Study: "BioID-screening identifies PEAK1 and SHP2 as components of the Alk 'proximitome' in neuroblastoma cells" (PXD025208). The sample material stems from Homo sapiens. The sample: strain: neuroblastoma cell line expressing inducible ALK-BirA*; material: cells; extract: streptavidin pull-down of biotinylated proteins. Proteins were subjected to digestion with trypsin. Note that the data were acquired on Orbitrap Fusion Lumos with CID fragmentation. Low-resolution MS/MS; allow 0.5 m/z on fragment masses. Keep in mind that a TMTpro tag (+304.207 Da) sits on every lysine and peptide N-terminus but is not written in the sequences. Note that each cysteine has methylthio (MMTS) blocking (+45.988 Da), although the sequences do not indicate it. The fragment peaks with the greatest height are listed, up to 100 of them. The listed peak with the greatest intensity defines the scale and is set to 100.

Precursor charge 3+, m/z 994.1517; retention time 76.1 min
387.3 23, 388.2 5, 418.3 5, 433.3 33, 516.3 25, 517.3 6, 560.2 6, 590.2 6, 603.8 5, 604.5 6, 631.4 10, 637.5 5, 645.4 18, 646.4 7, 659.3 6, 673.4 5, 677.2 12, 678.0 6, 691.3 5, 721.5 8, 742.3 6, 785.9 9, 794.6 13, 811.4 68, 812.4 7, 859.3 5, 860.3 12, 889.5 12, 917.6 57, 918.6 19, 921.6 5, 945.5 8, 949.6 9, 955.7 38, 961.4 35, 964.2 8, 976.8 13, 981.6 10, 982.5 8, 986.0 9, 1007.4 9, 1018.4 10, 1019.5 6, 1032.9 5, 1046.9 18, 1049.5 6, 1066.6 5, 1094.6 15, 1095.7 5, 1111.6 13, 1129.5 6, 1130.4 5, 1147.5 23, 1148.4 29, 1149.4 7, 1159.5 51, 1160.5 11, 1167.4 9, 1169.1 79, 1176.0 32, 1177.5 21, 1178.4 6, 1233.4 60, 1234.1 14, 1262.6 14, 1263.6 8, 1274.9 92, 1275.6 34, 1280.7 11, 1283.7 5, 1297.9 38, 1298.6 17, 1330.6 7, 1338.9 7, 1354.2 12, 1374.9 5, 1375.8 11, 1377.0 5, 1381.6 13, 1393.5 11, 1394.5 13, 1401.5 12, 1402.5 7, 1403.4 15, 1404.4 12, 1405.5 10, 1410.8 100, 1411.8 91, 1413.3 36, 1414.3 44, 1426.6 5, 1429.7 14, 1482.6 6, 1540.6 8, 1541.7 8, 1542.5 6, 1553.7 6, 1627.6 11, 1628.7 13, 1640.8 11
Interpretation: QPDKEFSFMDEEEEDEIRV (0.99)
Modified residues: only the fixed ones
Elemental formula: C117[13C]14H200N26[15N]4O46S
Calculated monoisotopic mass: 2979.4305 Da
Mass error: +0.9 ppm
Intensity explained: 35%
Cleavages seen: 14 of 18
Taxon: Homo sapiens
Order not shown by the fragments: P2-D3, K4-E5, R18-V19
Ion assignments:
y3: 387.3
y4: 516.3
y5: 631.4
y7: 889.5
y8: 1018.4
y9: 1147.5
y10: 1262.6
y11: 1393.5
y12: 1540.6
y13: 1627.6
y18(2+): 1274.9
b1: 433.3
b3: 645.4
b5(2+): 603.8
b8(2+): 794.6
b9(2+): 860.3
b10(2+): 917.6
b12(2+): 1046.9
b14(2+): 1176.0
b15(2+): 1233.4
b16(2+): 1297.9
b17(2+): 1354.2
y9-18: 1129.5
y3 M+1: 388.2
y4 M+1: 517.3
b3 M+1: 646.4
y8 M+1: 1019.5
y9-18 M+1: 1130.4
y10 M+1: 1263.6
y12 M+1: 1541.7
y13 M+1: 1628.7